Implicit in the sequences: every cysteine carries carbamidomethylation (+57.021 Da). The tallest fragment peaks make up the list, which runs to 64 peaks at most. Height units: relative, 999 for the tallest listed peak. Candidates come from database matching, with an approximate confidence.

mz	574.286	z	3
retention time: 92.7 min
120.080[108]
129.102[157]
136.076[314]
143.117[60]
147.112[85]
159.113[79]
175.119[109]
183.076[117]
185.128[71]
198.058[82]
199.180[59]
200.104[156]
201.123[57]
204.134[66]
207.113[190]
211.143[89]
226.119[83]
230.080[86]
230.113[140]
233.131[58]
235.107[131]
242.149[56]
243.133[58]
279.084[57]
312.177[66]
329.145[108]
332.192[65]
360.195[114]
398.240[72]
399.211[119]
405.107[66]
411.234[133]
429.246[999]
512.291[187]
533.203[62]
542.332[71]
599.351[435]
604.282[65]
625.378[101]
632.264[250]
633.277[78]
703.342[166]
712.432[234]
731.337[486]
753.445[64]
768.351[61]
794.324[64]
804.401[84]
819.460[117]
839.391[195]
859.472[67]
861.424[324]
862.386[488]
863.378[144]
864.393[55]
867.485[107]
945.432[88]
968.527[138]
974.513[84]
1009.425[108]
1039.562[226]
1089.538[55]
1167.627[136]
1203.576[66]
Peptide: KDCEVVMM[Oxidation]IGLPGAGK
Estimated probability: 98%
Could also be: -
PTMs: oxidation on M8
Monoisotopic mass: 1719.8358 Da
Bonds covered: 11 of 15
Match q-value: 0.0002
Protein: Heterogeneous nuclear ribonucleoprotein U (HNRNPU, Q00839)
Residues the ladder does not order: K1-E4, G13-A14
Matched peaks: 147.112 (y1), 204.134 (y2), 332.192 (y4), 429.246 (y5), 542.332 (y6), 599.351 (y7), 712.432 (y8), 859.472 (y9), 533.203 (b4), 632.264 (b5), 731.337 (b6), 862.386 (b7), 1009.425 (b8), 129.102 (y1-H2O), 226.119 (b2-H2O), 703.342 (a6), 405.107 (int DCE)

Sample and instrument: The material is from Homo sapiens. Experimental condition: strain: HEK293T; material: cells; genotype: 3x-FLAG empty vector; treatment: anti-FLAG pull-down; extract: anti-FLAG immunoprecipitation. The protease used was trypsin. Mass spectrometer Orbitrap Fusion, fragmentation HCD.